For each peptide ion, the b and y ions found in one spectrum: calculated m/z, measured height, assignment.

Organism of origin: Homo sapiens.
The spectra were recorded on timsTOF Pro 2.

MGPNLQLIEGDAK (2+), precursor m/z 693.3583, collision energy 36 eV
390.20	80	y4
513.25	55	b5
519.24	100	y5
632.33	69	y6
641.31	45	b6
745.41	45	y7
873.47	30	y8
986.55	36	y9
1168.57	52	b11

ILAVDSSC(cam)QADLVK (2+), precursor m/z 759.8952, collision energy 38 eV
298.21	100	b3
512.31	43	b5
545.33	47	y5
673.39	47	y6
833.42	54	y7
920.45	29	y8
1007.48	64	y9
1122.51	39	y10
1160.53	68	b11
1221.58	64	y11
1292.62	75	y12

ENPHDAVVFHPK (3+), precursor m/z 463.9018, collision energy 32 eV
244.17	100	y2
478.20	45	b4
525.28	92	y9^2
528.29	59	y4
627.36	89	y5
664.27	49	b6
797.47	46	y7
862.41	57	b8
912.49	46	y8

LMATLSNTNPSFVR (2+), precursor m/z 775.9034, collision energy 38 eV
245.13	45	b2
316.17	79	b3
417.22	43	b4
421.26	36	y3
508.29	25	y4
530.30	6	b5
605.34	28	y5
719.38	31	y6
731.38	28	b7
820.43	100	y7
934.47	34	y8
946.47	28	b9
1021.51	84	y9
1134.59	25	y10
1235.64	55	y11
1306.68	32	y12

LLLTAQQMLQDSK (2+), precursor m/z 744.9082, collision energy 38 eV
227.18	100	b2
234.14	79	y2
340.26	71	b3
349.17	46	y3
441.31	70	b4
477.23	53	y4
512.34	64	b5
590.31	56	y5
640.40	39	b6
721.35	49	y6
768.46	66	b7
849.41	55	y7
899.50	48	b8
977.47	54	y8
1048.51	89	y9
1149.56	60	y10
1262.64	46	y11
1375.72	36	y12

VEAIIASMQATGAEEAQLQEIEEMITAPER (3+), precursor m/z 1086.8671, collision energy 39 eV
401.21	100	y3
413.24	39	b4
472.25	51	y4
526.32	28	b5
573.30	39	y5
597.36	45	b6
684.39	53	b7
686.38	50	y6
815.43	41	b8
817.42	34	y7
843.92	16	y14^2
943.49	26	b9
943.96	50	y16^2
1072.51	37	y19^2
1075.51	37	y9
1188.59	25	y10
1243.64	21	b13
1288.10	61	y23^2
1372.68	28	b14
1445.69	31	y12

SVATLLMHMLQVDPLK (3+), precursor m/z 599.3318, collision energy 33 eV
357.25	100	y3
359.19	42	b4
472.27	42	y8^2
472.28	35	y4
571.34	39	y5
606.32	65	y10^2
662.86	69	y11^2
699.40	31	y6
719.40	52	y12^2
805.44	36	y14^2
812.49	25	y7
943.53	28	y8
1080.59	47	y9
1211.63	50	y10

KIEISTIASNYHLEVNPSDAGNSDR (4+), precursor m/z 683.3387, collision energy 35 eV
371.23	57	b3
377.18	55	y3
459.70	100	y9^2
484.31	71	b4
491.22	61	y4
548.24	56	y5
571.34	44	b5
619.28	69	y6
672.39	38	b6
679.36	46	b12^2
734.31	53	y7
785.48	27	b7
800.42	73	b14^2
821.34	59	y8
837.38	41	y15^2
849.96	85	b15^2
856.51	7	b8
906.98	68	b16^2
918.39	36	y9
1032.43	28	y10
1120.56	35	b21^2
1220.65	23	b11
1245.08	49	y23^2

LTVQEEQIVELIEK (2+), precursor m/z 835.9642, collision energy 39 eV
276.16	42	y2
389.24	32	y3
442.27	34	b4
502.32	27	y4
571.31	47	b5
631.37	100	y5
700.35	44	b6
730.43	60	y6
828.41	12	b7
843.52	62	y7
941.49	14	b8
971.58	44	y8
1040.56	26	b9
1100.62	11	y9
1169.60	32	b10
1229.66	33	y10
1282.69	33	b11
1357.72	13	y11
1456.79	31	y12
1557.84	14	y13